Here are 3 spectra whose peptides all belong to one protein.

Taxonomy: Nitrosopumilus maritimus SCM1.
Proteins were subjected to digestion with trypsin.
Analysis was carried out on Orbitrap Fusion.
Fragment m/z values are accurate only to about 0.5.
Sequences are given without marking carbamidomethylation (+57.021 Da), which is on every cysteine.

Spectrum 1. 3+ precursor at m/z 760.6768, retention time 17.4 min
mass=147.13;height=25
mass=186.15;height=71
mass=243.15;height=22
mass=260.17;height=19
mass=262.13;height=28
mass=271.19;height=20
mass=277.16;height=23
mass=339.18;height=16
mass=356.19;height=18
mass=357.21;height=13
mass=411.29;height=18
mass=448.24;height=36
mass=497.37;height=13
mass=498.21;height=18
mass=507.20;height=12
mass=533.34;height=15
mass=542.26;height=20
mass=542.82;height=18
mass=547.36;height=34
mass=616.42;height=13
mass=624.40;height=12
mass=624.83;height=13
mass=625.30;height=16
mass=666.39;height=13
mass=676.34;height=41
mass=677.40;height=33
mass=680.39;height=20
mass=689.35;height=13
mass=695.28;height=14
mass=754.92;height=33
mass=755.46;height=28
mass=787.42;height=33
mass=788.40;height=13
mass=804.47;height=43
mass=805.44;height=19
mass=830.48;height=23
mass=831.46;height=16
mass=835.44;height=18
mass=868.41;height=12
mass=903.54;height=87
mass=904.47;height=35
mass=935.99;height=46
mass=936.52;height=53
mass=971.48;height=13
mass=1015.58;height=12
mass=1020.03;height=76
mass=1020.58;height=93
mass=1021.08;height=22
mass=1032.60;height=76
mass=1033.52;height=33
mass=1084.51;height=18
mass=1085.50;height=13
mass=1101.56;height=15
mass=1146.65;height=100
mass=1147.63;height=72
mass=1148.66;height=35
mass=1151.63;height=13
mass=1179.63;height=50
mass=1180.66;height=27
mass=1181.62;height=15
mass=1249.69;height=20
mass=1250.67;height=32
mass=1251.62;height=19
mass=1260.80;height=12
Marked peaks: 147.13 y_1, 262.13 y_2, 448.24 y_4, 547.36 y_5, 676.34 y_6, 804.47 y_7, 903.54 y_8, 1032.60 y_9, 1179.63 y_10, 1250.67 y_11, 243.15 b_2, 1101.56 b_10, 624.83 b_11++, 689.35 b_12++, 787.42 y_7-NH3, 1015.58 y_9-NH3, 695.28 b_6-NH3, 1084.51 b_10-NH3, 542.26 b_10-H2O++, 936.52 b_17-H2O++, 680.39 b_12-H2O++ or y_18+++, 754.92 prec-H2O+++, 788.40 y_7-NH3 13C, 805.44 y_7 13C, 904.47 y_8 13C, 1033.52 y_9 13C, 1085.50 b_10-NH3 13C, 1180.66 y_10 13C, 1251.62 y_11 13C
Proposed sequence: QNDKPEGTCAFEVQEVGEDK
Match probability: 0.99
Alternatives: none

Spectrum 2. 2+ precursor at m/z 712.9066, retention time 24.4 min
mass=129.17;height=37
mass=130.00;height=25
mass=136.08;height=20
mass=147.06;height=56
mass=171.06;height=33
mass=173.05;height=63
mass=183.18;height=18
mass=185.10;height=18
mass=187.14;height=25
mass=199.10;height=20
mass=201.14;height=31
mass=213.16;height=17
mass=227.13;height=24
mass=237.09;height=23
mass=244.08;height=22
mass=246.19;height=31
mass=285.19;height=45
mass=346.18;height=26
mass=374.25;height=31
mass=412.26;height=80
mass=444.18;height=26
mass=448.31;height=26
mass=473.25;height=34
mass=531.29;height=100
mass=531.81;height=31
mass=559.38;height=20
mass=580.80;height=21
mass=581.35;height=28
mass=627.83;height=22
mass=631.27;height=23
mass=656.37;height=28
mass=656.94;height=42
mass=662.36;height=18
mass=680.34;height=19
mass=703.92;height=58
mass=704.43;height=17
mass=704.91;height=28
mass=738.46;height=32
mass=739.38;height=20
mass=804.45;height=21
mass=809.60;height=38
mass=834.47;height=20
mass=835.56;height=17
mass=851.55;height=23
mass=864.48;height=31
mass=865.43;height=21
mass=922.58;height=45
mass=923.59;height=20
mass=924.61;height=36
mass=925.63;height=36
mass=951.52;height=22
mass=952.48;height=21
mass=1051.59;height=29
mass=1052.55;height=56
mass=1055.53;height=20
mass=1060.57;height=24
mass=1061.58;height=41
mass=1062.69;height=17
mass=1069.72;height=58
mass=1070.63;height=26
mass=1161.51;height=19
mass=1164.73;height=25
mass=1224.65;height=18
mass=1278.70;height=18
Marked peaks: 147.06 y_1, 374.25 y_3, 473.25 y_4, 738.46 y_6, 851.55 y_7, 922.58 y_8, 1069.72 y_9, 627.83 y_11++, 656.37 y_12++, 171.06 b_2, 285.19 b_3, 1051.59 b_10, 1164.73 b_11, 1278.70 b_12, 129.17 y_1-H2O, 244.08 y_2-NH3, 834.47 y_7-NH3, 703.92 prec-H2O++, 739.38 y_6 13C, 923.59 y_8 13C, 1070.63 y_9 13C
Proposed sequence: IGNAFALHQVLNK
Match probability: 0.99
Alternatives: none

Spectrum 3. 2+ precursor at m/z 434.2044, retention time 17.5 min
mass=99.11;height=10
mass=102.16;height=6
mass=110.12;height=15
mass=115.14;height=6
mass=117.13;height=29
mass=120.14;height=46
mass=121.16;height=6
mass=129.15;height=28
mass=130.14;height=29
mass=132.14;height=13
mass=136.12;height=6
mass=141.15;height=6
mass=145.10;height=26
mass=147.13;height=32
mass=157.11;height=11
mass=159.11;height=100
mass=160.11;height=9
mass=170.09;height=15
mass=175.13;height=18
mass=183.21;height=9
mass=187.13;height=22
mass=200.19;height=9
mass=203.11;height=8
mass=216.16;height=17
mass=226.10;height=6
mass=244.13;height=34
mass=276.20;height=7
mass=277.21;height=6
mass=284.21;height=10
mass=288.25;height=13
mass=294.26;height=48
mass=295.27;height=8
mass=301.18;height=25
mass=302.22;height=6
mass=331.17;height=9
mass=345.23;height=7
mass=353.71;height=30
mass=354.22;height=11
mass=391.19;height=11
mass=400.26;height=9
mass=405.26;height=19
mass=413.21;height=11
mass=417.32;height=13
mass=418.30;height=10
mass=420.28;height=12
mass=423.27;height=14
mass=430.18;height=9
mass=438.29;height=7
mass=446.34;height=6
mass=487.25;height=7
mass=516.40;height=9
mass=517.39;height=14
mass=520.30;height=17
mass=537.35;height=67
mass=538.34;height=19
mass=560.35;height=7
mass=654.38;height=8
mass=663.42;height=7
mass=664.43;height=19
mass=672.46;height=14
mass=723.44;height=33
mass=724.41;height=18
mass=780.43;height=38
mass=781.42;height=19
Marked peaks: 147.13 y_1, 294.26 y_2, 423.27 y_3, 537.35 y_4, 723.44 y_5, 780.43 y_6, 145.10 b_2, 331.17 b_3, 129.15 y_1-H2O, 130.14 y_1-NH3, 276.20 y_2-H2O, 405.26 y_3-H2O, 520.30 y_4-NH3, 117.13 a_2, 120.14 Imm-F, 159.11 Imm-W, 538.34 y_4 13C, 724.41 y_5 13C, 781.42 y_6 13C
Proposed sequence: SGWNEFK
Match probability: 0.99
Alternatives: none

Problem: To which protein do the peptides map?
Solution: Glycoside hydrolase family 42 N-terminal domain-containing protein (Nmar_1626, A9A644).

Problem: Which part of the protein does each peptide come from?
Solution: IGNAFALHQVLNK (197-209), QNDKPEGTCAFEVQEVGEDK (306-325), SGWNEFK (361-367).

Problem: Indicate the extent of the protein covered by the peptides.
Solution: Of 374 residues, they cover 40 (11%).